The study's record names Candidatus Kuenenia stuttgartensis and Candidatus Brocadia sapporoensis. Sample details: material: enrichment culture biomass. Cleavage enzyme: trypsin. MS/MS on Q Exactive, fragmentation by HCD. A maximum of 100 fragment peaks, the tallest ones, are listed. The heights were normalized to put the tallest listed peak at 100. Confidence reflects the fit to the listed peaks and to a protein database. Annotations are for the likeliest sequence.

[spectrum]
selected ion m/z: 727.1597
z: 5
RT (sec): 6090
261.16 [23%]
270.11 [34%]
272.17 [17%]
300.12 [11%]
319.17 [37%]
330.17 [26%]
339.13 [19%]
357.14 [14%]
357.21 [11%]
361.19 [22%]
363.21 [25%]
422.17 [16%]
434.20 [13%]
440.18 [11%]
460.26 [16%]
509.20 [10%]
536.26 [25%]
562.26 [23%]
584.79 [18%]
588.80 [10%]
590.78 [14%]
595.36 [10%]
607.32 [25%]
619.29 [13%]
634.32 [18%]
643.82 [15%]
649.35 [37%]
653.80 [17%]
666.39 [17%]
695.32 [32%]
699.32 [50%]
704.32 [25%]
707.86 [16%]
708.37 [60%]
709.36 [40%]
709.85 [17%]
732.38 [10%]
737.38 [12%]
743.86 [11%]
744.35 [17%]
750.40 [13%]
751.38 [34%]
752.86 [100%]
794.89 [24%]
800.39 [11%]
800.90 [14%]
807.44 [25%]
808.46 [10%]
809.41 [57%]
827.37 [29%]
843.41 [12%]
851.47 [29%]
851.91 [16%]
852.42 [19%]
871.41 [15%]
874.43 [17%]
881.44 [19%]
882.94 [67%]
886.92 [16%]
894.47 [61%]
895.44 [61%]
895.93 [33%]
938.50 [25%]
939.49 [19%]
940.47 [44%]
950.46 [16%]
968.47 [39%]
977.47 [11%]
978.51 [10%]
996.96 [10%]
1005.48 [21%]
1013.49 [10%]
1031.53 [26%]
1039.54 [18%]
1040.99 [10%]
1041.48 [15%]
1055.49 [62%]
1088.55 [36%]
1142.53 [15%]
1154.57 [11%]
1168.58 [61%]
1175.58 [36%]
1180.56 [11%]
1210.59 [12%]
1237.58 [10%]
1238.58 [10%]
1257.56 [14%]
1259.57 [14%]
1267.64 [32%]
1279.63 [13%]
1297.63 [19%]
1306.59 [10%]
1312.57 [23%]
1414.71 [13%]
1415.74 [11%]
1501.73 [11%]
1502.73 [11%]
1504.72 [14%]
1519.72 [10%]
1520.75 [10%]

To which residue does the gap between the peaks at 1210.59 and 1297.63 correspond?
Delta = 87.04; match: serine (S) (residue mass 87.03).

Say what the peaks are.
[(361.19, "y3"), (460.26, "y4"), (607.32, "y5"), (708.37, "y6"), (807.44, "y7"), (894.47, "y8"), (1031.53, "y9"), (1088.55, "y10"), (1175.58, "y11"), (1504.72, "y14"), (752.86, "y14 2+"), (809.41, "y15 2+"), (882.94, "y16 2+"), (939.49, "y17 2+"), (330.17, "b3"), (978.51, "b9"), (1210.59, "b11"), (1297.63, "b12"), (536.26, "y10-NH3 2+"), (643.82, "y12-NH3 2+"), (743.86, "y14-H2O 2+"), (744.35, "y14-NH3 2+"), (800.39, "y15-H2O 2+"), (800.90, "y15-NH3 2+"), (874.43, "y16-NH3 2+"), (1279.63, "b12-H2O"), (270.11, "int(PDG)"), (300.12, "int(SPD)"), (357.14, "int(SPDG)"), (649.35, "int(PGPFHI)")]

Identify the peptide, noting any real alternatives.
{"TDLPGPFHITMSPDGSTLFISNQSGHSVTFVDAR": "almost certain"}
Probable co-eluting peptide: VAGYSNSSFVIDLQHQDGSR [z=3] - y3 319.17, y4 434.20, y5 562.26, y6 699.32, y7 827.37, y8 940.47, y9 1055.49, y10 1168.58, y11 1267.64, y12 1414.71